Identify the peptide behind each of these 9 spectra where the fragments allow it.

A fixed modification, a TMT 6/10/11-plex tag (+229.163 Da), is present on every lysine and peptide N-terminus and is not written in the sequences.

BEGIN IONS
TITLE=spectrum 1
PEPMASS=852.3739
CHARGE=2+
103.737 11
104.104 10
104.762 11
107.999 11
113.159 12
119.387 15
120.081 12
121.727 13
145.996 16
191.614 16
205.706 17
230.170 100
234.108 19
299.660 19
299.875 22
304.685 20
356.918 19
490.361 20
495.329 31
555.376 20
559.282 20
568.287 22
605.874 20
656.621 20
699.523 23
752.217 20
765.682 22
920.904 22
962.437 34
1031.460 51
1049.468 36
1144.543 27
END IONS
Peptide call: unknown
Measured neutral mass: 1702.733 Da

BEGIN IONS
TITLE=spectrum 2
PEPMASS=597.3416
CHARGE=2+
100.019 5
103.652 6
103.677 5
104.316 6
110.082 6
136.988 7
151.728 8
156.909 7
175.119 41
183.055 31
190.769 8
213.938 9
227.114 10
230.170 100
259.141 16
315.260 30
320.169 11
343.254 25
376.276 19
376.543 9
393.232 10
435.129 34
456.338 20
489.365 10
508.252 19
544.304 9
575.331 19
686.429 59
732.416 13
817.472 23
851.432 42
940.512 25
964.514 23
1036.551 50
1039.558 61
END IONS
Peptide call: IITEMTTR
Probability: 70%
Measured neutral mass: 1192.669 Da
Peaks accounted for:
y1 175.119
y4 508.252
y7 851.432
b1 343.254
b2 456.338
b4 686.429
b5 817.472
y2-NH3 259.141
a1 315.260
whole tag 230.170

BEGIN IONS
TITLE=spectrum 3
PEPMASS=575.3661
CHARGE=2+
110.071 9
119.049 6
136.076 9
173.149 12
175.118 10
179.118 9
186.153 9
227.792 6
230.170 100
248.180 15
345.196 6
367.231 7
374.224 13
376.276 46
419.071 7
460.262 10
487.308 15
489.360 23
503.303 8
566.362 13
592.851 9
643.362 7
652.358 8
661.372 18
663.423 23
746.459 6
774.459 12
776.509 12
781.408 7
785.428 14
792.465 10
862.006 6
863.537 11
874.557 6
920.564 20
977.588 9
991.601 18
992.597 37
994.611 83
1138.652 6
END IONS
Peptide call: GSLSSLK
Probability: 60%
Alternative assignments: GSISSLK, 10%
Measured neutral mass: 1148.718 Da
Peaks accounted for under the best match:
y1 376.276
y2 489.360
y4 663.423
y5 776.509
y6 863.537
b2 374.224
b3 487.308
b5 661.372
b6 774.459
b5-H2O 643.362
a6 746.459
parent-H2O++ 566.362
whole tag 230.170

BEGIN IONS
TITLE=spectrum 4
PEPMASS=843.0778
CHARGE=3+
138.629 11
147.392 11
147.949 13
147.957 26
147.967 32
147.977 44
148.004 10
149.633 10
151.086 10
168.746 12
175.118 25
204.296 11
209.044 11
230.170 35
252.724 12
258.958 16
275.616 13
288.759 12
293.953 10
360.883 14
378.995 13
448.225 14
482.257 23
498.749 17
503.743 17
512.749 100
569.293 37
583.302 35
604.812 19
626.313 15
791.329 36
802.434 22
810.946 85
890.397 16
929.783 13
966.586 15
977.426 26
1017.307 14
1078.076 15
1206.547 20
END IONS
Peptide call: DHTPSQELALTQSVGGDSNADR
Probability: 99%
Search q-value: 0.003
Measured neutral mass: 2526.212 Da
Peaks accounted for:
y1 175.118
y8 791.329
y9 890.397
y10 977.426
y12 1206.547
b2 482.257
b3 583.302
b6++ 448.225
b7++ 512.749
b8++ 569.293
b9++ 604.812
b7-H2O++ 503.743
int PSQELA 626.313
whole tag 230.170

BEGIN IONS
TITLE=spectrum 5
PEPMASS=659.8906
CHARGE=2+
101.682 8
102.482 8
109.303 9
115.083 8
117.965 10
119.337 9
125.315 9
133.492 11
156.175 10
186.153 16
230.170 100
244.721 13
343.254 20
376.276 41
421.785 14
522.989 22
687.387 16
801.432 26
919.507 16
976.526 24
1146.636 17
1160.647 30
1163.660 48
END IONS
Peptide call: LGESANAAK
Probability: 90%
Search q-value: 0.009
Measured neutral mass: 1317.767 Da
Peaks accounted for:
y1 376.276
y7 919.507
y8 976.526
b1 343.254
b5 687.387
b6 801.432
whole tag 230.170

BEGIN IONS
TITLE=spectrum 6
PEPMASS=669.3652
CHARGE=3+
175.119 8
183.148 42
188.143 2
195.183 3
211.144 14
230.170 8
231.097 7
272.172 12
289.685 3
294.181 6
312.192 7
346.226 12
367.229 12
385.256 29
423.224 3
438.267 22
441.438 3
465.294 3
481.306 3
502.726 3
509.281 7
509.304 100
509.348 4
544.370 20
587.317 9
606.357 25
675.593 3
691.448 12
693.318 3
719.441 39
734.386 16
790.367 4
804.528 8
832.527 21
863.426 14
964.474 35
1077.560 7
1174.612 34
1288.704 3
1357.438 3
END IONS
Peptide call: unidentified
Measured neutral mass: 2005.074 Da

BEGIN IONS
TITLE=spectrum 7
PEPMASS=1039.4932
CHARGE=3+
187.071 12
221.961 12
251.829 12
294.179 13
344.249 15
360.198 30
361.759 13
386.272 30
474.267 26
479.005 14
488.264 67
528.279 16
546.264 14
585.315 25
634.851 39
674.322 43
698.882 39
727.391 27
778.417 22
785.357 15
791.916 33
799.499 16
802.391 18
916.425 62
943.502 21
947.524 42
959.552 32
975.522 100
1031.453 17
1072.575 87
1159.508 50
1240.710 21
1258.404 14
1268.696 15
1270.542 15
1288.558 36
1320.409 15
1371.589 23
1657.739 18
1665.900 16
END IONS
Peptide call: no confident match
Measured neutral mass: 3115.458 Da

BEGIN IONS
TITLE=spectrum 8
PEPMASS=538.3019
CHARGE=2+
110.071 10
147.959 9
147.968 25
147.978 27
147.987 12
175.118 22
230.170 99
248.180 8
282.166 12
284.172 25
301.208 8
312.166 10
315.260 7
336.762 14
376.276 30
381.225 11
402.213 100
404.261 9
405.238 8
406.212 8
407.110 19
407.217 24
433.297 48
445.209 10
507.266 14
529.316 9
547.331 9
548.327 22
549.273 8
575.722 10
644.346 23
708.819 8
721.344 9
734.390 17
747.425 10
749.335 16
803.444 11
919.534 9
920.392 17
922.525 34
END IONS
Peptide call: unidentified
Measured neutral mass: 1074.589 Da

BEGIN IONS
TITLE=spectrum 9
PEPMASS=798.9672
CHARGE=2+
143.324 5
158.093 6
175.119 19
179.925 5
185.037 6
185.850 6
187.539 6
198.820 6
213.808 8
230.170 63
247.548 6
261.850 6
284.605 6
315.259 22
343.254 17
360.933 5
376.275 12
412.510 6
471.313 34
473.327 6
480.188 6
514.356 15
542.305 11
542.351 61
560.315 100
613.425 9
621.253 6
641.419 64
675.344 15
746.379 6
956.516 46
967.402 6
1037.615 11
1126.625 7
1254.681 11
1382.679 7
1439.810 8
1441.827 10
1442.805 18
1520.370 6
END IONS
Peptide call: no reliable match
Measured neutral mass: 1595.920 Da

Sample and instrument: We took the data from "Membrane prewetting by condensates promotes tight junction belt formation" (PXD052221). The sample derives from Canis lupus familiaris. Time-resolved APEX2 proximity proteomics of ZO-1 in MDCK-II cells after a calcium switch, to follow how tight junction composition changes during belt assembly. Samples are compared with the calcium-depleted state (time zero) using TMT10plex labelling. Enzymatic digestion was performed using trypsin. Spectrometer: Orbitrap Fusion Lumos.